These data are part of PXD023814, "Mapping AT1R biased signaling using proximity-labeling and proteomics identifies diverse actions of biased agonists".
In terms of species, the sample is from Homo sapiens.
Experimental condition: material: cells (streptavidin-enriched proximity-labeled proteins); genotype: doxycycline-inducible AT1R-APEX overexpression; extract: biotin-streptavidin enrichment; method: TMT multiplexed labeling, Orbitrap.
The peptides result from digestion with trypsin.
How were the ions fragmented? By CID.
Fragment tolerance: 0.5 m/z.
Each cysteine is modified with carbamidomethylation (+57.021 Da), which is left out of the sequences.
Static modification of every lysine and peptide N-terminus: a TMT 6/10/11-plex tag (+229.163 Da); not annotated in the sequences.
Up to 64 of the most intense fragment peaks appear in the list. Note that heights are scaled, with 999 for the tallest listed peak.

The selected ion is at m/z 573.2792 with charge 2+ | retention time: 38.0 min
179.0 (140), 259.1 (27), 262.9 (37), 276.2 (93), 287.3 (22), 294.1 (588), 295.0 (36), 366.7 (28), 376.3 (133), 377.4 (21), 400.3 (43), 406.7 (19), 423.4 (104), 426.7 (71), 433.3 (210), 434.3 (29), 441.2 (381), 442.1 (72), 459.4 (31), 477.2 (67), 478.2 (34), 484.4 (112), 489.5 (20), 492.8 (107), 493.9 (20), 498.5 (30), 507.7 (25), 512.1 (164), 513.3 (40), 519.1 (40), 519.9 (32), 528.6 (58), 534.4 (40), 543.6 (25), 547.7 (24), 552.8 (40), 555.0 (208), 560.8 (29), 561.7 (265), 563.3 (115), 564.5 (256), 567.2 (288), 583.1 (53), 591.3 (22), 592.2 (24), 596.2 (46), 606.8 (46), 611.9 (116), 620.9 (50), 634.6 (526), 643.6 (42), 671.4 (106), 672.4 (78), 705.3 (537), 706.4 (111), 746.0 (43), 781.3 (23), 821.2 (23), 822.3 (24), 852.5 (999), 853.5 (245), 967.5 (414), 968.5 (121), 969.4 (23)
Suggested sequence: GLYAAFDC (confidence 99%)
Mods: only the fixed ones
Monoisotopic mass: 1144.5426 Da
Precursor error: +1.1 ppm
Share of listed intensity explained: 62%
Source protein: Pyruvate carboxylase, mitochondrial (PC, P11498)
Taxon: Homo sapiens
Measured neutral mass: 1144.544 Da
Order taken from the database: none
Annotated peaks:
  179.0 y1
  294.1 y2
  441.2 y3
  512.1 y4
  583.1 y5
  287.3 b1
  400.3 b2
  563.3 b3
  634.6 b4
  705.3 b5
  852.5 b6
  967.5 b7
  259.1 a1
  564.5 p-H2O++
  442.1 y3 13C
  513.3 y4 13C
  706.4 b5 13C
  853.5 b6 13C
  968.5 b7 13C